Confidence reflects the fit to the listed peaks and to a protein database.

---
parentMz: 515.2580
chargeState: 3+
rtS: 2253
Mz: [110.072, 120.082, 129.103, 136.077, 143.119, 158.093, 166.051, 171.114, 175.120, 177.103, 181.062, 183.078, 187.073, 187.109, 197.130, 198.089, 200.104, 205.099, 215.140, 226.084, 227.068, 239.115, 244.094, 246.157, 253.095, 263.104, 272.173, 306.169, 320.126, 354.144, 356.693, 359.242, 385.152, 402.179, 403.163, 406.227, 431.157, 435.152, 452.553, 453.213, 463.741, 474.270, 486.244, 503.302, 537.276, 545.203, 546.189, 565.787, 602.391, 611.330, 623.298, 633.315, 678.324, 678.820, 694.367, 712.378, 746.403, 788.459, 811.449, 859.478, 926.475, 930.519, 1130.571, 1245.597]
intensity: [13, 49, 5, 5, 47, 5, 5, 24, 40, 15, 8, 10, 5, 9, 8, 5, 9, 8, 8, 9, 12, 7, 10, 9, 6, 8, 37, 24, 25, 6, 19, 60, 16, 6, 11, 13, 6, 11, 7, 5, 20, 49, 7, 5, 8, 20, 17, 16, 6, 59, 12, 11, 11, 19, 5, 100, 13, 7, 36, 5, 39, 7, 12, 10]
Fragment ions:
m/z 175.120: y_1
m/z 246.157: y_2
m/z 359.242: y_3
m/z 474.270: y_4
m/z 611.330: y_5
m/z 306.169: y_5++
m/z 712.378: y_6
m/z 356.693: y_6++
m/z 811.449: y_7
m/z 406.227: y_7++
m/z 926.475: y_8
m/z 463.741: y_8++
m/z 537.276: y_9++
m/z 1130.571: y_10
m/z 565.787: y_10++
m/z 1245.597: y_11
m/z 623.298: y_11++
m/z 171.114: b_2
m/z 158.093: y_1-NH3
m/z 694.367: y_6-H2O
m/z 678.324: y_12-H2O++
m/z 678.820: y_12-NH3++
m/z 453.213: b_5-H2O
m/z 143.119: a_2
m/z 177.103: internal GF-CO
m/z 200.104: internal AQ
m/z 205.099: internal GF
m/z 239.115: internal TH
m/z 244.094: internal QD
m/z 253.095: internal HD
m/z 263.104: internal FN[Deamidated]
m/z 320.126: internal DGF
m/z 354.144: internal THD
m/z 435.152: internal DGFN[Deamidated]
m/z 110.072: imm H
m/z 120.082: imm F
Sequences that fit:
1) VAQDGFN[Deamidated]VTHDLAR	0.99
Modifications: deamidation on N7 | Elemental formula: C66H102N20O23 | Calculated monoisotopic mass: 1542.7427 Da | Matched intensity: 75% | Neutral mass: 1542.752 Da | Order not shown by the fragments: V1-A2

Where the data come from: Sample origin: Homo sapiens. Fragmentation was carried out by HCD.